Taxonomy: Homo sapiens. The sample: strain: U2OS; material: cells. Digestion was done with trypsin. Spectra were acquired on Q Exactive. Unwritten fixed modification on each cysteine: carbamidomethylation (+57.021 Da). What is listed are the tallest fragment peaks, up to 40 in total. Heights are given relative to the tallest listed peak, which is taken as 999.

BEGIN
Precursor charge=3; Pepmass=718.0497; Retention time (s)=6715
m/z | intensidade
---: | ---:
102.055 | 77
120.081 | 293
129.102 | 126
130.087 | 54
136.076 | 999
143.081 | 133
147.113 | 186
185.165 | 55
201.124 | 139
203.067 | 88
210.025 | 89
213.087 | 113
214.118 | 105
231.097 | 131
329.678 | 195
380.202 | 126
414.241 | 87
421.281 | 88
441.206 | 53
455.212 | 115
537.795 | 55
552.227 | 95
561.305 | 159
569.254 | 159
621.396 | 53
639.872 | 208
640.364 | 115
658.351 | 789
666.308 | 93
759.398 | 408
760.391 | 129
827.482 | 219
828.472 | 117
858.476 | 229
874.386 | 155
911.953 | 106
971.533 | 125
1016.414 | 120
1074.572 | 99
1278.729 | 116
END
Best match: AAYPDLENPPLLVTPSQQAK (confidence 0.90)
PTMs: none; Formula: C97H154N24O31; Organism: Homo sapiens; Precursor neutral mass: 2151.127 Da; Residues the ladder does not order: Y3-N8, P9-L12, S16-A19
Annotated peaks: 147.113 [y1]; 561.305 [y5]; 658.351 [y6]; 329.678 [y6^2]; 759.398 [y7]; 380.202 [y7^2]; 858.476 [y8]; 1278.729 [y12]; 639.872 [y12^2]; 143.081 [b2]; 874.386 [b8]; 129.102 [y1-H2O]; 130.087 [y1-NH3]; 201.124 [y2-NH3]; 213.087 [int(PD)]; 421.281 [int(PPLL)]; 441.206 [int(PSQQ)]; 455.212 [int(PDLE)]; 569.254 [int(PDLEN)]; 621.396 [int(PPLLVT)]; 666.308 [int(PDLENP)]; 102.055 [imm. E]; 136.076 [imm. Y]